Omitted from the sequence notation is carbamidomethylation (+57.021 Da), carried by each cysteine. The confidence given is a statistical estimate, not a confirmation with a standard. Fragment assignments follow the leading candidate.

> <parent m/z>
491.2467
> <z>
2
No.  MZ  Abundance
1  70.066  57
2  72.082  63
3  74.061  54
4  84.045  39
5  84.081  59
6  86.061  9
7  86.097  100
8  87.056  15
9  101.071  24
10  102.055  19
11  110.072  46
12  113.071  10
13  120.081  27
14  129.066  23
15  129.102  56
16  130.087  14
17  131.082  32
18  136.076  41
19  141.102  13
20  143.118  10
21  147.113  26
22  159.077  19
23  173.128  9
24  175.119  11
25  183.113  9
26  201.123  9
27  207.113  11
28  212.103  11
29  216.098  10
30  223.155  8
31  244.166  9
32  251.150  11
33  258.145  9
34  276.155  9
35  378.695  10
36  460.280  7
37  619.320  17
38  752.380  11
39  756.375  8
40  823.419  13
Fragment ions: y(1) +K (147.113), y(2) +E (276.155), y(4) +AL (460.280), y(6) +YE (752.380), y(7) +A (823.419), b(2) +AS (159.077), y(1)-H2O (129.102), y(1)-NH3 (130.087), y(2)-H2O (258.145), b(3)-H2O (212.103), a(2) (131.082), imm E-H2O (84.045), imm K-NH3 (84.081), imm L/I (86.097), imm E (102.055), imm Y (136.076)
Interpretation: ASAYEALEK
Assignment confidence: 0.99
PTMs: none
Calculated monoisotopic mass: 980.4815 Da
Intensity explained: 50%
Bond coverage: 5 of 8
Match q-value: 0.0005
Source protein: Mitochondrial import receptor subunit TOM34 (Tomm34, Q9CYG7)
Location: 92-100
Residues whose order the peaks leave open: A1-S2, Y4-E5, A6-L7

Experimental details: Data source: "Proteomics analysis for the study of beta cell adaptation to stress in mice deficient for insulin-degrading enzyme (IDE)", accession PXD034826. The sample originates from Mus musculus. Islets (~100 per mouse) lysed in RIPA, ethanol-precipitated, reduced/alkylated (TCEP/CAA), trypsin digested; nanoLC on 50 cm C18 column, 180 min gradient, Q Exactive Plus, top-10 data-dependent HCD, triplicate injections. The sample: strain: NOD; material: pancreatic islets. enzyme=trypsin. Multiply charged fragments may be listed at their singly charged m/z, since the data were charge-deconvoluted.